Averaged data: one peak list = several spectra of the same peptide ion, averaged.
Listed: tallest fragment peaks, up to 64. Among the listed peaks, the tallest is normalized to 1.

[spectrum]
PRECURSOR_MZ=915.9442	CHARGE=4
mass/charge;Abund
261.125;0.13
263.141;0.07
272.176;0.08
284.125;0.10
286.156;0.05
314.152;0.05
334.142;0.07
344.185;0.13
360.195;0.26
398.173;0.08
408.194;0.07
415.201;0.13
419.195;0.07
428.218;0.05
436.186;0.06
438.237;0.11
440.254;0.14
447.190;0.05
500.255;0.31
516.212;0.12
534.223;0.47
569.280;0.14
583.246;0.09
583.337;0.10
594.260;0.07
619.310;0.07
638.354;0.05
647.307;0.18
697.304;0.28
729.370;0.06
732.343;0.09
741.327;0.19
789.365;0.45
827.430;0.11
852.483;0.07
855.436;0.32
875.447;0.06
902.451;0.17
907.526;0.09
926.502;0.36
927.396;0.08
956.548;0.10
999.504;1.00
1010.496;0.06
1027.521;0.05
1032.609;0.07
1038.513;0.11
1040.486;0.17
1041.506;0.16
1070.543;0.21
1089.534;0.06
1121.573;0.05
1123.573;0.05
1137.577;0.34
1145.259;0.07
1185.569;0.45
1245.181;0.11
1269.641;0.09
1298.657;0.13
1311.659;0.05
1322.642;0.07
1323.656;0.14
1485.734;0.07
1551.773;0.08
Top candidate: DAPYFGFEIPNAPGKYFYVWLDAPIGYMGSFK (firm)
PTMs: none | Formula: C180H242N36O45S | Calculated monoisotopic mass: 3659.7476 Da | Intensity explained: 46% | Bond coverage: 15 of 31 | Protein match: Methionine--tRNA ligase (metG, P00959) | Order not fixed by the main ion series: D1-P3, G6-E8, P10-P13, G14-W20, G29-K32
Fragment annotation: 999.504 -> y9; 1185.569 -> y11; 789.365 -> y7; 500.255 -> y9++; 1070.543 -> y10; 741.327 -> int(PYFGFE); 902.451 -> y8; 1040.486 -> b9; 1041.506 -> b9 iso1; 569.280 -> y5; 1298.657 -> y12; 415.201 -> int(WLD); 438.237 -> y4; 284.125 -> b3; 732.343 -> y6; 927.396 -> b8; 594.260 -> b5; 419.195 -> a4; 408.194 -> int(PYF); 334.142 -> int(GFE); 447.190 -> b4; 1121.573 -> y19++

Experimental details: The sample is from Escherichia coli. MS2 fragmentation method: HCD.